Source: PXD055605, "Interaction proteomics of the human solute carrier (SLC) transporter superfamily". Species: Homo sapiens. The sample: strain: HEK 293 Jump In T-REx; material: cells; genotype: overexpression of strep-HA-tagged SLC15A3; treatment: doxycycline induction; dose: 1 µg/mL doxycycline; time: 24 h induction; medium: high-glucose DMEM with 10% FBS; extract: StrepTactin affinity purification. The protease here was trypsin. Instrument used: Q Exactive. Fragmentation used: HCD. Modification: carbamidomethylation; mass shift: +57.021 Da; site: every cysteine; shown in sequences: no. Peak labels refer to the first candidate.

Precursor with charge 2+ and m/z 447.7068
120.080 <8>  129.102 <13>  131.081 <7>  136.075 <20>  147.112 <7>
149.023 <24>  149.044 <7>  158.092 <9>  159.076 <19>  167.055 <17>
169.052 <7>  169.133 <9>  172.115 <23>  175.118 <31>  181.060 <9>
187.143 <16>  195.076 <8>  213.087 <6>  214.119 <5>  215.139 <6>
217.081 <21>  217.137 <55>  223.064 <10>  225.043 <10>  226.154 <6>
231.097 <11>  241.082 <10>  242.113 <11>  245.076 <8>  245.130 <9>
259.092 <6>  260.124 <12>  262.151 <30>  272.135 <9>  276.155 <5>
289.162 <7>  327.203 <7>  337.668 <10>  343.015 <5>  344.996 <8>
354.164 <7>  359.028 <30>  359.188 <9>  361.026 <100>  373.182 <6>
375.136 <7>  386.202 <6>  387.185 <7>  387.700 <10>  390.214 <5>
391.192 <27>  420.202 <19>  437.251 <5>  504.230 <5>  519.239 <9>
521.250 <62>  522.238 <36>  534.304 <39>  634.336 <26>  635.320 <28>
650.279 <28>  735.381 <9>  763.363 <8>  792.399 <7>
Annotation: y1 +K = 147.112; y2 +E = 276.155; y4 +DQ = 519.239; y4^2 = 260.124; y5 +M = 650.279; y6 +I = 763.363; b2 +MI = 245.130; y1-18 = 129.102; y3-18 = 386.202; y3-17 = 387.185; y6-18^2 = 373.182; a2 = 217.137
Likeliest peptide: MIMDQEK
Estimated confidence: strong, 85%
Other possibilities: EELMESR as its M+1 isotope (very weak, 10%)
Modified residues: none; Precursor error: +0.4 ppm; Intensity explained: 17%; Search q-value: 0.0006; Protein's organism: Homo sapiens; Measured neutral mass: 893.399 Da; Order taken from the database: D4-Q5